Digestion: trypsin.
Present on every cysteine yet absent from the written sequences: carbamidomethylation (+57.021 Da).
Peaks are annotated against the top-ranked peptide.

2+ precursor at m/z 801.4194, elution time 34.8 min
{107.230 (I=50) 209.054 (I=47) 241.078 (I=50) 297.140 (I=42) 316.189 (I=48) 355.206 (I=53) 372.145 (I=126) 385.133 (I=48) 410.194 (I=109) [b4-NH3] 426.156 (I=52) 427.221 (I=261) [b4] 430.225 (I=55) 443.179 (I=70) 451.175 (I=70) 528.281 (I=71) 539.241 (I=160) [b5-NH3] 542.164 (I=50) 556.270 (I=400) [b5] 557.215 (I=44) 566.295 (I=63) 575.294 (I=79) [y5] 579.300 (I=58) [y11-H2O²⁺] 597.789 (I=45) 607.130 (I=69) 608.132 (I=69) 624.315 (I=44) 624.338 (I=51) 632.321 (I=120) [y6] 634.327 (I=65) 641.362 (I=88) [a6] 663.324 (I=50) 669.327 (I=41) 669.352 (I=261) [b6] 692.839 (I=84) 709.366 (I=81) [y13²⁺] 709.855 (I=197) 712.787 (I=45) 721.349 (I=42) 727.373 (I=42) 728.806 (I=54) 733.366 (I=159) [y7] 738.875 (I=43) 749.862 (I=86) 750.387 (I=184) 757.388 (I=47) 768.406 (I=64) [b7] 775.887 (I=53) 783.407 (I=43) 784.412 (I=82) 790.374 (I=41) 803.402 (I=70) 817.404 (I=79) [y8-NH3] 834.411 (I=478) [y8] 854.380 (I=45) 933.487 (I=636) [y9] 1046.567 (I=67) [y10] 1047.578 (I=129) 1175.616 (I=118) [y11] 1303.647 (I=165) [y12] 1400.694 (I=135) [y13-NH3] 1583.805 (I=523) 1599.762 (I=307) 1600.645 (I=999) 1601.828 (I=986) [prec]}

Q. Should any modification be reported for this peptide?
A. None.

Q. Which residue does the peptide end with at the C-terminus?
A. The residue is lysine (K).

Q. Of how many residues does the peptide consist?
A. 15 residues in total.

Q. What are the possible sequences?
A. LANQEIVTTGELADK
Conf.: firm